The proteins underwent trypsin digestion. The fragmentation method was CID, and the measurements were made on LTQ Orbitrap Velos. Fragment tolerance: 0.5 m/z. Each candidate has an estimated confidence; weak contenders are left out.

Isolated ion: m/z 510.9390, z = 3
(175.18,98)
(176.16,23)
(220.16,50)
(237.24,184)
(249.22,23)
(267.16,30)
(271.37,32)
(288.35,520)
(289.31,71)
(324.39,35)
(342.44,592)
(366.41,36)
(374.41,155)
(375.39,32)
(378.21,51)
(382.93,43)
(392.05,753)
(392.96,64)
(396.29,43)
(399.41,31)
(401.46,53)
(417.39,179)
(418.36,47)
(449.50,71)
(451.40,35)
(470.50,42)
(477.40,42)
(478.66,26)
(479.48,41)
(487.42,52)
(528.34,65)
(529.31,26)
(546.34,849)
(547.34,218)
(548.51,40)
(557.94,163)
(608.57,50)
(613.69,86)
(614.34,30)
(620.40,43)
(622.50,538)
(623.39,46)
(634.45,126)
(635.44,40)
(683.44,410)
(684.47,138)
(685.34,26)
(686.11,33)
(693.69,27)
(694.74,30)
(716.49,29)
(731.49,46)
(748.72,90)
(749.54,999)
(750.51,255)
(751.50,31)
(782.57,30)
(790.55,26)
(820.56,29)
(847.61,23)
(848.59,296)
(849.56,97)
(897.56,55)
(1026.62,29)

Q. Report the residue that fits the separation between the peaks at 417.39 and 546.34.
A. A difference of 128.95 is observed; it matches glutamate (E), residue mass 129.04.

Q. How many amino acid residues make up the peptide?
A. Length: 10 residues.

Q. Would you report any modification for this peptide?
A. Yes, the peptide has an iTRAQ 8-plex tag on the N-terminus.

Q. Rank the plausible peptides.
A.
1) (+304.21)-SIEDVHEEIR (0.99)

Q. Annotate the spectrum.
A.
| m/z | ion |
|---|---|
| 175.18 | y(1) |
| 288.35 | y(2) |
| 342.44 | y(5)++ |
| 392.05 | y(6)++ |
| 399.41 | y(3)-H2O |
| 417.39 | y(3) |
| 418.36 | y(3) 13C |
| 449.50 | y(7)++ |
| 477.40 | a(2) |
| 487.42 | b(2)-H2O |
| 528.34 | y(4)-H2O |
| 529.31 | y(4)-H2O 13C |
| 546.34 | y(4) |
| 547.34 | y(4) 13C |
| 557.94 | b(7)++ |
| 613.69 | b(8)-H2O++ |
| 622.50 | b(8)++ |
| 634.45 | b(3) |
| 635.44 | b(3) 13C |
| 683.44 | y(5) |
| 684.47 | y(5) 13C |
| 731.49 | b(4)-H2O |
| 749.54 | b(4) |
| 750.51 | b(4) 13C |
| 782.57 | y(6) |
| 848.59 | b(5) |
| 849.56 | b(5) 13C |
| 897.56 | y(7) |
| 1026.62 | y(8) |